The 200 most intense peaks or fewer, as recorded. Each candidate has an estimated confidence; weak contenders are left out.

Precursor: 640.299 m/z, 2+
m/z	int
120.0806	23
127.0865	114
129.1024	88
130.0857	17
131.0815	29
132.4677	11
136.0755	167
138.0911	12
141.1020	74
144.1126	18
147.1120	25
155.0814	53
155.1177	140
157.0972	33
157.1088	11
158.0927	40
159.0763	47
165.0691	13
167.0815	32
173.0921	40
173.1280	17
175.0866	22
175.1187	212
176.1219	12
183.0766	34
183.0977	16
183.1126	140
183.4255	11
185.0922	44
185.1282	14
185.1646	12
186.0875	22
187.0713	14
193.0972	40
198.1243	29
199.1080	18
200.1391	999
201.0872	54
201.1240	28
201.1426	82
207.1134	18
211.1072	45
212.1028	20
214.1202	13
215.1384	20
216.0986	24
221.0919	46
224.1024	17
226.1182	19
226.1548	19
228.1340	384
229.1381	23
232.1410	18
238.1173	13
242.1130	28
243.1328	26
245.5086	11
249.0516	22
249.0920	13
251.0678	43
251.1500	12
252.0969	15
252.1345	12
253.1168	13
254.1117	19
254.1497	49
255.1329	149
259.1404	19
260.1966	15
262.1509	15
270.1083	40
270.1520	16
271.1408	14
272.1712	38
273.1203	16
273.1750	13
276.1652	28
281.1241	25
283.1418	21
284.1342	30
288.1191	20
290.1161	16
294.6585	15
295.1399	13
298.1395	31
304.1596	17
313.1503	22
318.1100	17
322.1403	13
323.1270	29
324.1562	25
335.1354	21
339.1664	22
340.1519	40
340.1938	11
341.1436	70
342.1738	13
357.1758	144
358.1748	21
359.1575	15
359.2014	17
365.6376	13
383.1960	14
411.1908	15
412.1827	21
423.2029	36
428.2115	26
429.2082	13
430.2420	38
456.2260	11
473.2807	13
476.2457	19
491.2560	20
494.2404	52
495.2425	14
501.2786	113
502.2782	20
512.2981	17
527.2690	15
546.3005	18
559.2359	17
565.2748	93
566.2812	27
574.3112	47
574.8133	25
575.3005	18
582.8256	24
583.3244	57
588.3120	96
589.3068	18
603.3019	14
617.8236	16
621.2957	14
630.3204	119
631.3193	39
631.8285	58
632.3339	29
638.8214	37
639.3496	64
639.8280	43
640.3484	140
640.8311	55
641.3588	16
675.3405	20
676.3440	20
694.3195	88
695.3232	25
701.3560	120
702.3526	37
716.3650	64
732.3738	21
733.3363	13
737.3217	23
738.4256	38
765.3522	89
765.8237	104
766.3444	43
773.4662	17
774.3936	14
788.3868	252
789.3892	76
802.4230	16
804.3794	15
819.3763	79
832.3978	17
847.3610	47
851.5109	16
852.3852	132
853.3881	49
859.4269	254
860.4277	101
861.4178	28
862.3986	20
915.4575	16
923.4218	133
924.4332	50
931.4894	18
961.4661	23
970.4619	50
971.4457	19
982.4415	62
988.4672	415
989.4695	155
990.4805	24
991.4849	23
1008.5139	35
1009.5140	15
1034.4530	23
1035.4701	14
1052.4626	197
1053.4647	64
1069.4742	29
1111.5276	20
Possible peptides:
#1 NIEASAEAAM(+15.99)TR: 99%
PTMs: oxidation on M10
Chemical formula: C50H86N16O21S
Monoisotopic mass: 1278.5874 Da
Share of listed intensity explained: 53%
Bond coverage: 10 of 11
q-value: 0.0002
From protein: ADP-ribosylation factor guanine nucleotide-exchange factor 2 (PTSG_08231, F2UID5)
Location: 843-854
Neutral mass: 1278.583 Da
Order not fixed by the main ion series: N1-I2
Ions assigned: 157.11 y1-H2O, 158.09 y1-NH3, 175.12 y1, 176.12 y1 isotope, 200.14 a2, 201.14 a2 isotope, 211.11 b2-NH3, 228.13 b2, 229.14 b2 isotope, 259.14 y2-NH3, 270.11 internal-EAS-H2O, 276.17 y2, 288.12 internal-EAS, 290.12 internal-AAM(+15.99), 339.17 b3-H2O, 340.15 b3-NH3, 357.18 b3, 359.16 internal-EASA, 359.20 y3-CH4SO, 411.19 b4-NH3, 423.20 y3, 428.21 b4, 430.24 y4-CH4SO, 494.24 y4, 495.24 y4 isotope, 501.28 y5-CH4SO, 502.28 y5-CH4SO isotope, 565.27 y5, 566.28 y5 isotope, 630.32 y6-CH4SO, 631.32 y6-CH4SO isotope, 694.32 y6, 695.32 y6 isotope, 701.36 y7-CH4SO, 765.35 y7, 788.39 y8-CH4SO, 789.39 y8-CH4SO isotope, 852.39 y8, 853.39 y8 isotope, 859.43 y9-CH4SO, 860.43 y9-CH4SO isotope, 923.42 y9, 924.43 y9 isotope, 988.47 y10-CH4SO, 989.47 y10-CH4SO isotope, 990.48 y10-CH4SO 2nd isotope, 991.48 y10-CH4SO 3rd isotope, 1034.45 y10-H2O, 1052.46 y10, 1053.46 y10 isotope

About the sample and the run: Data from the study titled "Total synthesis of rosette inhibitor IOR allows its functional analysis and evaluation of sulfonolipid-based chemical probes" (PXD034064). The proteins underwent trypsin digestion.